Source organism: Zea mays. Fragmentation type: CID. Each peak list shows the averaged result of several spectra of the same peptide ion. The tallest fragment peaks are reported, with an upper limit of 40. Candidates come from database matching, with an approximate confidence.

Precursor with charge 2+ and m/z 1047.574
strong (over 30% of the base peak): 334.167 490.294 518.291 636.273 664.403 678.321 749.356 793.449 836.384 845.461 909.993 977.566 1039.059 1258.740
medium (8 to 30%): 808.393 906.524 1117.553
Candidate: LYGAIC(cam)ASPAIALEPHGLLK - very high
Formula: C96H156N24O26S
Cleavages seen: 10 of 19
Residues the ladder does not order: L1-G3, P9-I11, P15-K20
Assigned peaks: y6 (664.403), b8 (836.384), y12 (1258.740), b7 (749.356), b5 (518.291), y9 (977.566), a5 (490.294), y7 (793.449), b3 (334.167), b6 (678.321), y16^2+ (845.461), precursor-NH3^2+ (1039.059), y8 (906.524), a8 (808.393), b11 (1117.553)